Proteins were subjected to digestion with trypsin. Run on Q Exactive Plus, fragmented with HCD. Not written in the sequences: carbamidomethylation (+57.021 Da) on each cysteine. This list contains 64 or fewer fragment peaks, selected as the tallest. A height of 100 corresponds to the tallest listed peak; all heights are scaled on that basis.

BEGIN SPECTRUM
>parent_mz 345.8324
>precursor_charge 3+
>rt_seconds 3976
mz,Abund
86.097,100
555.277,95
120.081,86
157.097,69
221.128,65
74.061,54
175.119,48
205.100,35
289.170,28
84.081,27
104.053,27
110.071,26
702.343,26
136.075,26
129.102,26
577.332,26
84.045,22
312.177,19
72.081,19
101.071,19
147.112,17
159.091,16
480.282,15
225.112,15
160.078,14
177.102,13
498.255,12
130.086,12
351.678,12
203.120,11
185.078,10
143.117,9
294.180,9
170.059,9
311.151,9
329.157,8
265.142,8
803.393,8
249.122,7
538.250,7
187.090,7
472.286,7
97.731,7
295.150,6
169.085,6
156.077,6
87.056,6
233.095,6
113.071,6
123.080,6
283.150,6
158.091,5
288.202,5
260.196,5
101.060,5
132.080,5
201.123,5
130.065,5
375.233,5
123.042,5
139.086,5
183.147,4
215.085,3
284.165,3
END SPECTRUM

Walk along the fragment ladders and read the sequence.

From precursor m/z 345.8324 and charge 3+, the neutral mass comes to 1034.475 Da.

y ladder, read from the C-terminal end, beginning with water plus a proton (19.018):
y1 175.119: +156.101 = R
y2 312.177: +137.058 = H
y3 498.255: +186.078 = W
y4 555.277: +57.022 = G
y5 702.343: +147.066 = F
y6 803.393: +101.050 = T
MH+ minus the last y ion: 232.09 = a mass that would fit M + T

So far the sequence reads [232.09 Da]TFGWHR, with masses in place of the unread parts.

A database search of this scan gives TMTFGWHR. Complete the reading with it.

- TM: calculated 232.088, observed 232.09
Its calculated mass is 1034.476 Da, and the precursor gives 1034.475.

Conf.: very high
Peak labels:
555.277	y_4
120.081	imm F
221.128	int TF-CO
74.061	a_1
175.119	y_1
205.100	a_2
104.053	imm M
110.071	imm H
702.343	y_5
312.177	y_2
159.091	imm W
498.255	y_3
351.678	y_5^2+
803.393	y_6
249.122	int TF
538.250	y_4-NH3
295.150	y_2-NH3
233.095	b_2
158.091	y_1-NH3
215.085	b_2-H2O